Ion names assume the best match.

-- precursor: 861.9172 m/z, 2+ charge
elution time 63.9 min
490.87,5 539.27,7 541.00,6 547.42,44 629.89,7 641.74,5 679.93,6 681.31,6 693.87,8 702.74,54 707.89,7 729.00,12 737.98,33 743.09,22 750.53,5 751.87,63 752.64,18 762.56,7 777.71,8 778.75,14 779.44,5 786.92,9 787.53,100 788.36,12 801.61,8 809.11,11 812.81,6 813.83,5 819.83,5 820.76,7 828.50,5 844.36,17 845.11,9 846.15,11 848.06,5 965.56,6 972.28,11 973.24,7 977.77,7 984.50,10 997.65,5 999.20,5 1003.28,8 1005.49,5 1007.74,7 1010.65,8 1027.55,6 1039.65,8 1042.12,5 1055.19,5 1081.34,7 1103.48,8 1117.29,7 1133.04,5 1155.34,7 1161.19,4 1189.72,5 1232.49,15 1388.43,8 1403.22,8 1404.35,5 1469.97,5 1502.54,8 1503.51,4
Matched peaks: 1010.65 (y10); 1103.48 (b9); 1232.49 (b10 +E); 702.74 (b13 2+ +GGG); 1502.54 (b14 +V); 751.87 (b14 2+); 787.53 (b15 2+ +A); 809.11 (b7-H2O); 1503.51 (b14 isotope)
What it could be:
- VTYLVHNFEEGGGVAM, 95%
PTMs: none; Elemental formula: C77H115N19O24S; Mass error: +6.7 ppm; Matched intensity: 36%; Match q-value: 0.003; Neutral mass: 1721.820 Da; Peptide ends: one end was not made by the enzyme

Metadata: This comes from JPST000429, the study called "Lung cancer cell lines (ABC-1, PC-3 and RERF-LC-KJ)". Organism(s): Homo sapiens. The sample: strain: ABC-1; material: cells; health: lung adenocarcinoma. The proteins underwent trypsin digestion. Spectra were recorded on LTQ Orbitrap using CID fragmentation. The fragment scans are low resolution (about ±0.5 m/z).